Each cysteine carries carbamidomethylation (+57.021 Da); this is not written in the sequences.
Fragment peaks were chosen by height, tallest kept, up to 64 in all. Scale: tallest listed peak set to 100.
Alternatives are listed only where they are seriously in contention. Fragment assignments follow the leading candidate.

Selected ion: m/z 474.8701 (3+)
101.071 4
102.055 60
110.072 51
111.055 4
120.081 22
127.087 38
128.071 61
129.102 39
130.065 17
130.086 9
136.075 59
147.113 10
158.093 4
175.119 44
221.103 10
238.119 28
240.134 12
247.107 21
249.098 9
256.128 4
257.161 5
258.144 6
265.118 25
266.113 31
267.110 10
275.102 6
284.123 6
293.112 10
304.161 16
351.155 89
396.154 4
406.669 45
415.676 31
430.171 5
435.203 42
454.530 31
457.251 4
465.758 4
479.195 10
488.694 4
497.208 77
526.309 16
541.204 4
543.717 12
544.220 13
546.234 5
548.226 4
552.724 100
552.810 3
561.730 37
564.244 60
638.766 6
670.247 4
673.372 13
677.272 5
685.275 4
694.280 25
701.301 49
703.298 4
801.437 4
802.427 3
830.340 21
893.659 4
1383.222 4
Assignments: [(175.119, "y1"), (304.161, "y2"), (435.203, "y3"), (564.244, "y4"), (701.301, "y5"), (351.155, "y5^2"), (830.340, "y6"), (415.676, "y6^2"), (497.208, "y7^2"), (561.730, "y8^2"), (158.093, "y1-17"), (546.234, "y4-18"), (406.669, "y6-18^2"), (488.694, "y7-17^2"), (552.724, "y8-18^2"), (284.123, "b2-17"), (240.134, "KE-18 internal"), (249.098, "EH-18 internal"), (258.144, "KE internal"), (265.118, "EY-28 internal"), (267.110, "EH internal"), (275.102, "EY-18 internal"), (293.112, "EY internal"), (430.171, "YEH internal"), (102.055, "immonium E"), (110.072, "immonium H"), (136.075, "immonium Y")]
ID: (+43.01)-EKEYEHEMER
How sure: near certain, 99%
Lower-ranked matches: none close
Precursor error: +0.2 ppm
Intensity explained: 65%

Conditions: Sample: Homo sapiens. Experimental condition: strain: LoVo. Peptides were generated by digestion with trypsin. The experiment used HCD for fragmentation.